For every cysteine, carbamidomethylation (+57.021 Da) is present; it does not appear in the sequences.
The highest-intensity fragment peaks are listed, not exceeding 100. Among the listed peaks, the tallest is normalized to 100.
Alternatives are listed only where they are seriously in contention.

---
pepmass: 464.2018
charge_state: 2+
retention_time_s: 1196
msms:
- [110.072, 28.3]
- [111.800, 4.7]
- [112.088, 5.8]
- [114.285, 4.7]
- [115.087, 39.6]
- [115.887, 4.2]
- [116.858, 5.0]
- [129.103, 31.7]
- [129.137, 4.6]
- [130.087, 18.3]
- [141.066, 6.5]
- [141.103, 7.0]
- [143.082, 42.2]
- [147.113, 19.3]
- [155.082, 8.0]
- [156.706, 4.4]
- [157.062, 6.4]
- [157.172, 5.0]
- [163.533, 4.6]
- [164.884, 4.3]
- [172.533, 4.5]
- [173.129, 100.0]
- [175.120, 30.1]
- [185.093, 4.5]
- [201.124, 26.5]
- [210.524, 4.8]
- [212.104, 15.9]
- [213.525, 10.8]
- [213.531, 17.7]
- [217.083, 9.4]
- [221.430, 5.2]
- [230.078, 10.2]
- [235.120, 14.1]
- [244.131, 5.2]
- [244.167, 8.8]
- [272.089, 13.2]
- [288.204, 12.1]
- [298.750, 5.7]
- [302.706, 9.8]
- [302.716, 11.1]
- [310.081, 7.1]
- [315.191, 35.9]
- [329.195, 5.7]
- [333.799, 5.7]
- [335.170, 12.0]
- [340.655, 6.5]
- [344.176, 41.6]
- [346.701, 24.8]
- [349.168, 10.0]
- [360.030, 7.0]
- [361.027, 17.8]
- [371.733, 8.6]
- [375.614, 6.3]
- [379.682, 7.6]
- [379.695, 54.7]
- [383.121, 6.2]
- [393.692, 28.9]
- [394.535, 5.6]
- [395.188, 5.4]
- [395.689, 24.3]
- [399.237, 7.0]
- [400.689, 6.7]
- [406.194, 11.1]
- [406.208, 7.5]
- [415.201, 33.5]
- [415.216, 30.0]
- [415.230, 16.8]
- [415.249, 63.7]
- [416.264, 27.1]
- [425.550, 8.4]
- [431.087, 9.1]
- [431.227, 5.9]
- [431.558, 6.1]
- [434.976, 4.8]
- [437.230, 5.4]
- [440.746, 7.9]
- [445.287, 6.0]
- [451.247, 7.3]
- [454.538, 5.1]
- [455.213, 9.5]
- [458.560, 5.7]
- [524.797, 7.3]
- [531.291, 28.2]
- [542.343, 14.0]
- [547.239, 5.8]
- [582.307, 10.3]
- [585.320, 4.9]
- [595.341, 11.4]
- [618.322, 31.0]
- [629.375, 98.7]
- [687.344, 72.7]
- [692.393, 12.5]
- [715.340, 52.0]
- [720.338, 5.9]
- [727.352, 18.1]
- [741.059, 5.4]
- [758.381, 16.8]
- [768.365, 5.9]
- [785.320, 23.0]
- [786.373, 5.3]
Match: AAS(ph)SDQLR (prob. 0.98)
Mods: phosphorylation on S3
Chemical formula: C33H59N12O17P
Error: +3.4 ppm
Explained intensity: 30%
Cleavages seen: 6 of 7
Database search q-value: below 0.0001
Measured neutral mass: 926.389 Da
Labelled peaks: imm. R-NH3 = 112.088 | a2 = 115.087 | b2 = 143.082 | y1 = 175.120 | b3-H3PO4 = 212.104 | y2 = 288.204 | b3 = 310.081 | y6-H3PO4++ = 344.176 | y7-H3PO4++ = 379.695 | y3-NH3 = 399.237 | precursor-H3PO4++ = 415.216 | y3 = 416.264 | y4 = 531.291 | y5 = 618.322 | y6-H3PO4 = 687.344 | y7-H3PO4 = 758.381 | y6 = 785.320

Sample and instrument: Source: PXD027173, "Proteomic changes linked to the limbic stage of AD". Derived from Homo sapiens. Protease for the digest: trypsin. Acquired on Q Exactive HF with HCD.